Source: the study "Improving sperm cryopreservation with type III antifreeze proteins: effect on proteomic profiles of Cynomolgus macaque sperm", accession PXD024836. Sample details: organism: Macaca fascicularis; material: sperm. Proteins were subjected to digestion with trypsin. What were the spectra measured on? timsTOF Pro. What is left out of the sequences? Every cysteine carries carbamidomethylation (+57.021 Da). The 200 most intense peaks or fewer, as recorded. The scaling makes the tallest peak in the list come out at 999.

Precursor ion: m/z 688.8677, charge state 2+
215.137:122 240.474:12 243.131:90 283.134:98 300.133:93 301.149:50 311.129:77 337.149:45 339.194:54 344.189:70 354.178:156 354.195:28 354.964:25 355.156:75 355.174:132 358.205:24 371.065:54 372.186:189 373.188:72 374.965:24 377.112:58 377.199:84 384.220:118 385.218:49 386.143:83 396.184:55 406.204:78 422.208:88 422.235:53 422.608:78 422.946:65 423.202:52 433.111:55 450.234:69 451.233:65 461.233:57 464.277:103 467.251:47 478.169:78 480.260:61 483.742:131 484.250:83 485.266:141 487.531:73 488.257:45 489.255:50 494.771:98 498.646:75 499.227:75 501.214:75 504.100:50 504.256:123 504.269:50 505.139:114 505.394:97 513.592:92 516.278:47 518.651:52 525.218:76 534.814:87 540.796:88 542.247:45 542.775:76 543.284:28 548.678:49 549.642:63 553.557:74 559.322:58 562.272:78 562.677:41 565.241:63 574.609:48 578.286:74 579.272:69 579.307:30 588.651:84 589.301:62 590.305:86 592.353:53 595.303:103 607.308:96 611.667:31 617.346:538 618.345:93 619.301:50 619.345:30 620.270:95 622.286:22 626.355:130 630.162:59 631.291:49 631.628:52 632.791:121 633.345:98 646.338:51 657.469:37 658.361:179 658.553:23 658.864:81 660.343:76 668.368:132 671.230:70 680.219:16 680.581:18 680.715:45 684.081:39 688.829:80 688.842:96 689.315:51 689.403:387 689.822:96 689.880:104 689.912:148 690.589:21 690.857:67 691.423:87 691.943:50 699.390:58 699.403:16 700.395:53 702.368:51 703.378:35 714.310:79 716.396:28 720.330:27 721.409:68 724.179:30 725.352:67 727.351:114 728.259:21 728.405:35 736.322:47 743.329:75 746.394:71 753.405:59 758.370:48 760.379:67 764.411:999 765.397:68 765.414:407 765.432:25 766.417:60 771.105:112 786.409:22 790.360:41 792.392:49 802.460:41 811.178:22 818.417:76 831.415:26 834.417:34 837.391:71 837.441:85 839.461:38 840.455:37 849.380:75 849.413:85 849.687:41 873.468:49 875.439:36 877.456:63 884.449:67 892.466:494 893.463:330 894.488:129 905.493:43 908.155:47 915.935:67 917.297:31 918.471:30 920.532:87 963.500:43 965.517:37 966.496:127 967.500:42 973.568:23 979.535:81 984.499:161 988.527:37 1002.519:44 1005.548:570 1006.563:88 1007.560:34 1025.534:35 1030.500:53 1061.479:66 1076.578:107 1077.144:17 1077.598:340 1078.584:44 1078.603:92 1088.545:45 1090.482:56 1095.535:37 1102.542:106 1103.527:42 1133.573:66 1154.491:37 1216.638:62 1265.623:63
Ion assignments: 504.256 y4 | 617.346 y5 +L | 764.411 y6 +F | 892.466 y7 +Q | 1005.548 y8 +L | 1076.578 y9 +A | 301.149 b2 +EK[+43.0058] | 372.186 b3 +A | 485.266 b4 +L | 873.468 b7 +QFL | 1002.519 b8 +E | 746.394 y6-H2O | 875.439 y7-NH3 | 988.527 y8-NH3 | 283.134 b2-H2O | 355.156 b3-NH3 | 467.251 b4-H2O | 984.499 b8-H2O | 607.308 b10-NH3^2 | 344.189 a3 | 373.188 b3 M+1 | 618.345 y5 M+1 | 619.345 y5 M+2 | 765.414 y6 M+1 | 766.417 y6 M+2 | 893.463 y7 M+1
Proposed peptides:
* EK[+43.0058]ALQFLEEVK (85%)
* [+43.0058]-EKALQFLEEVK (5%)
Localization is not certain.
Modifications: carbamylation on K2
Formula: C62H101N15O20
Explained intensity: 30%
Backbone bonds with an ion: 7 of 10